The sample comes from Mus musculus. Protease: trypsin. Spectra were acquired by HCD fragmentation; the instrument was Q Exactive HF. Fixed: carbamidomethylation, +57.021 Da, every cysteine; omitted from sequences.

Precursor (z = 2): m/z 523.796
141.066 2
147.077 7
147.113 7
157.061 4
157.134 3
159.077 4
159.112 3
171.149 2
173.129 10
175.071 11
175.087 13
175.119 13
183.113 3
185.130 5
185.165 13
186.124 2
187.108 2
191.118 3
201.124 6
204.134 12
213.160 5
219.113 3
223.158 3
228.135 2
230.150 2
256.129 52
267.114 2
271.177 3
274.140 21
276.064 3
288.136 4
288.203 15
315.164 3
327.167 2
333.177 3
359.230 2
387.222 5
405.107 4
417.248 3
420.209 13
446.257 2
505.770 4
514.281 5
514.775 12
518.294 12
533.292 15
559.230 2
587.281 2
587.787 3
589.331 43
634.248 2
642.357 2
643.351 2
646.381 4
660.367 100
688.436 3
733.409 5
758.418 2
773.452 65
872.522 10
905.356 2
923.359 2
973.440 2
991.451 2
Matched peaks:
y1 +R	175.12
y2 +L	288.20
y3 +E	417.25
y4 +T	518.29
y5 +A	589.33
y6 +A	660.37
y7 +I	773.45
y8 +V	872.52
b2 +SS	175.07
b3 +V	274.14
b4 +I	387.22
y2-NH3	271.18
y6-H2O	642.36
b2-H2O	157.06
b3-H2O	256.13
a2	147.08
a4	359.23
internal IA-CO	157.13
internal SV-CO	159.11
internal IA	185.13
internal VI-CO	185.17
internal SV	187.11
internal VI	213.16
Candidates, best first:
  SSVIAATELR	99%
Modifications: none; Molecular formula: C44H79N13O16; Intensity explained: 69%; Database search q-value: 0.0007; Cleavage: one end was not made by the enzyme; Stretches of unproven order: none